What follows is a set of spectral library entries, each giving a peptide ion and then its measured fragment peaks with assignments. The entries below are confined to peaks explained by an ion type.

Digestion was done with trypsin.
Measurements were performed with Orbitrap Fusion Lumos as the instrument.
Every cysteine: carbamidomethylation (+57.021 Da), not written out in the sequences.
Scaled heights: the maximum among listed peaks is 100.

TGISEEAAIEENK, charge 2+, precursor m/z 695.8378
102.054, 5 [Imm-E]
129.102, 32 [y1-18]
130.086, 4 [y1-17]
131.081, 5 [a2]
147.113, 22 [y1]
159.076, 24 [b2]
173.127, 3 [internal IS-28]
183.112, 3 [internal IS-18]
189.087, 4 [internal SE-28]
201.087, 4 [internal EA]
201.123, 11 [internal IS]
217.081, 17 [internal SE]
243.133, 4 [internal IE]
244.131, 5 [y2-17]
244.165, 40 [a3]
258.145, 7 [internal GIS]
259.092, 6 [internal EE]
261.155, 24 [y2]
272.160, 11 [b3]
341.183, 11 [b4-18]
346.123, 7 [internal SEE]
359.194, 7 [b4]
372.187, 14 [y3-18]
385.208, 4 [internal EAAI]
390.197, 15 [y3]
401.165, 5 [internal EEAA]
417.159, 5 [internal SEEA]
501.233, 11 [y4-18]
519.241, 42 [y4]
615.300, 3 [y5-17]
632.323, 27 [y5]
670.303, 5 [b7-18]
703.361, 33 [y6]
774.401, 37 [y7]
885.433, 8 [y8-18]
903.437, 37 [y8]
1014.471, 4 [y9-18]
1032.479, 21 [y9]
1101.495, 14 [y10-18]
1119.514, 100 [y10]
Probability: 99%

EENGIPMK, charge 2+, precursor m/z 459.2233
102.055, 7 [a1]
129.102, 6 [y1-18]
130.086, 6 [y1-17]
144.077, 1 [internal NG-28]
147.113, 20 [y1]
172.071, 6 [internal NG]
201.105, 14 [internal PM-28]
229.100, 13 [internal PM]
231.097, 11 [a2]
241.082, 11 [b2-18]
259.092, 3 [b2]
260.142, 2 [y2-18]
278.153, 18 [y2]
285.157, 4 [internal NGI]
355.124, 14 [b3-18]
357.195, 4 [y3-18]
375.205, 100 [y3]
412.146, 28 [b4-18]
488.290, 3 [y4]
545.311, 8 [y5]
642.326, 5 [y6-17]
659.354, 10 [y6]
788.397, 1 [y7]
Probability: 99%

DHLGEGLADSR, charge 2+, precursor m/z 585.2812
110.071, 5 [Imm-H]
158.092, 1 [y1-17]
175.119, 5 [y1]
223.154, 2 [internal HL-28]
225.098, 12 [a2]
235.082, 9 [b2-18]
245.124, 2 [y2-17]
251.149, 3 [internal HL]
253.093, 100 [b2]
262.150, 53 [y2]
348.165, 7 [b3-18]
357.177, 2 [internal LGEG]
366.176, 26 [b3]
377.175, 1 [y3]
423.198, 3 [b4]
448.215, 3 [y4]
524.248, 1 [a5]
552.241, 5 [b5]
561.295, 1 [y5]
601.297, 1 [y6-17]
609.260, 2 [b6]
618.318, 18 [y6]
722.340, 1 [b7]
747.360, 9 [y7]
786.380, 2 [y8-18]
793.389, 2 [b8]
804.384, 83 [y8]
890.397, 2 [b9-18]
899.457, 2 [y9-18]
908.412, 7 [b9]
917.467, 62 [y9]
1054.522, 8 [y10]
Probability: 99%

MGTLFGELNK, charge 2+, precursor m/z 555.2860
102.055, 3 [Imm-E]
104.053, 32 [Imm-M]
120.081, 5 [Imm-F]
129.102, 14 [y1-18]
130.086, 4 [y1-17]
141.065, 1 [internal GT-18]
147.113, 8 [y1]
159.076, 4 [internal GT]
161.074, 5 [a2]
187.071, 3 [internal GE]
187.144, 16 [internal TL-28]
189.069, 22 [b2]
197.128, 7 [internal TL-18]
205.096, 2 [internal FG]
215.139, 40 [internal TL]
228.134, 3 [internal LN]
243.133, 33 [internal EL]
261.155, 31 [y2]
272.106, 22 [b3-18]
290.116, 37 [b3]
300.154, 7 [internal GEL]
318.180, 1 [internal LFG]
334.139, 13 [internal FGE]
374.240, 18 [y3]
385.189, 7 [b4-18]
414.195, 2 [internal GELN]
419.229, 3 [internal GTLF]
447.223, 8 [internal LFGE]
485.269, 2 [y4-18]
503.281, 5 [y4]
532.259, 3 [b5-18]
543.274, 2 [y5-17]
560.304, 56 [y5]
689.366, 3 [y6-18]
690.348, 6 [y6-17]
707.371, 100 [y6]
803.428, 2 [y7-17]
820.456, 35 [y7]
831.413, 2 [b8-18]
903.491, 6 [y8-18]
921.501, 15 [y8]
960.514, 24 [y9-18]
978.522, 49 [y9]
Probability: 99%

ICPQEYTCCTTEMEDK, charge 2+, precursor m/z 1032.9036
101.070, 5 [Imm-Q]
129.102, 12 [y1-18]
130.086, 9 [y1-17]
133.043, 16 [Imm-C(cam)]
136.075, 5 [Imm-Y]
147.112, 16 [y1]
198.123, 24 [internal PQ-28]
226.118, 100 [internal PQ]
231.097, 3 [internal TE]
244.128, 4 [y2-18]
245.113, 3 [y2-17]
246.127, 16 [a2]
261.089, 3 [internal EM]
262.087, 8 [internal TC]
262.139, 40 [y2]
274.121, 40 [b2]
321.068, 8 [internal CC]
337.149, 4 [internal PQE-18]
355.160, 91 [internal PQE]
373.170, 28 [y3-18]
386.147, 18 [internal CPQ]
391.180, 19 [y3]
403.159, 3 [internal QEY-18]
421.172, 9 [internal QEY]
422.116, 6 [internal TCC]
425.148, 4 [internal YTC]
492.175, 5 [internal CTTE]
504.206, 4 [y4-18]
515.190, 10 [internal CPQE]
518.225, 24 [internal PQEY]
522.223, 49 [y4]
619.270, 9 [internal PQEYT]
633.250, 8 [y5-18]
651.266, 24 [y5]
752.314, 26 [y6]
838.806, 6 [y13-18^2+]
853.360, 27 [y7]
995.365, 4 [y8-18]
996.356, 4 [y8-17]
1013.385, 38 [y8]
1155.393, 9 [y9-18]
1173.417, 51 [y9]
1256.445, 9 [y10-18]
1274.464, 64 [y10]
1437.530, 41 [y11]
1548.543, 5 [y12-18]
1549.535, 6 [y12-17]
1566.565, 32 [y12]
1677.587, 4 [y13-17]
1774.665, 19 [y14-17]
1791.694, 7 [y14]
Probability: 99%

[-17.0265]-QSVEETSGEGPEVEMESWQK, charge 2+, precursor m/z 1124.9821
102.054, 23 [Imm-E]
229.118, 40 [internal VE]
241.081, 32 [internal EE-18]
258.142, 37 [y2-17]
259.091, 87 [internal EE]
275.170, 29 [y2]
280.128, 65 [b3-18]
298.139, 60 [b3]
402.174, 33 [internal SWQ]
427.182, 77 [b4]
461.254, 32 [y3]
548.281, 87 [y4]
657.269, 47 [b6]
677.326, 35 [y5]
808.361, 63 [y6]
937.398, 69 [y7]
1036.472, 37 [y8]
1319.580, 100 [y11]
1505.671, 41 [y13]
Probability: 99%